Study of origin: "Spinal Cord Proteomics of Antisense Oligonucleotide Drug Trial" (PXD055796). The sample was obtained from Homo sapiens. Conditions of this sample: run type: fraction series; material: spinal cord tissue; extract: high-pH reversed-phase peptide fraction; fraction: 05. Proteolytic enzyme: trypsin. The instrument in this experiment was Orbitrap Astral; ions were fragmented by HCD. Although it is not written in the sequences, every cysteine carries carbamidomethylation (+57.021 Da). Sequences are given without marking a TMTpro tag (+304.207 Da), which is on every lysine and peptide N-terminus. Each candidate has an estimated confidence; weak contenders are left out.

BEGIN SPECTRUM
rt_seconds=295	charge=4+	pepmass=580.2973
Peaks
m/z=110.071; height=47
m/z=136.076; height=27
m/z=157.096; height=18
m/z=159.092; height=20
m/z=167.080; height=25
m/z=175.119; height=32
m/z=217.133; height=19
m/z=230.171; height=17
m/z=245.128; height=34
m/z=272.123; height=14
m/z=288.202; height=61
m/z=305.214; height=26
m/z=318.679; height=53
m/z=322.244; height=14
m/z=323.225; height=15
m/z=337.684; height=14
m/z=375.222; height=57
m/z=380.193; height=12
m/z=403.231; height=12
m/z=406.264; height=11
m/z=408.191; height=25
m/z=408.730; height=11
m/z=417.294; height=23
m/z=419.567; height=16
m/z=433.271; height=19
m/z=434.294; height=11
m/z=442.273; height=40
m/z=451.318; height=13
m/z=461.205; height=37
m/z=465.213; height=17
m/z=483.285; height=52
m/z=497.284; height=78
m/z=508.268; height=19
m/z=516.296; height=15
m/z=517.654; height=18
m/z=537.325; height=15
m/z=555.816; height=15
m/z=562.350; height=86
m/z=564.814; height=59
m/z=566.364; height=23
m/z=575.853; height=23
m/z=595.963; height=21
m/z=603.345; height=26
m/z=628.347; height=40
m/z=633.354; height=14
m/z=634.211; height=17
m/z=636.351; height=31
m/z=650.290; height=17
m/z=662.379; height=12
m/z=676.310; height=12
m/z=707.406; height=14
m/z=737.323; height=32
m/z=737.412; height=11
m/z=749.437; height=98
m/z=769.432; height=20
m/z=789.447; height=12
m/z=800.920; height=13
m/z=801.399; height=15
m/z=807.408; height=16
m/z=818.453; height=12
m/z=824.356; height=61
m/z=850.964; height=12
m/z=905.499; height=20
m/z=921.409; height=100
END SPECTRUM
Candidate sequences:
1. HHGIPFYVAAPSSSCDLR | 0.99
Calculated mass: 2317.1598 Da
Precursor mass error: +0.1 ppm
Matched intensity: 54%
Bonds covered: 12 of 17
Precursor neutral mass: 2317.160 Da
Residues the ladder does not order: H2-G3, P5-F6, Y7-V8, S14-C15
Matched peaks:
y1 175.119
y2 288.202
y3 403.231
y5 650.290
y6 737.323
y7 824.356
y8 921.409
y8 2+ 461.205
b1 442.273
b3 636.351
b3 2+ 318.679
b4 749.437
b4 2+ 375.222
b6 2+ 497.284
b8 2+ 628.347
internal PF-CO 217.133
internal PF 245.128
internal PSS 272.123
internal PFY 408.191
internal PSSSCD 634.211
imm H 110.071
imm Y 136.076
tag ion 305.214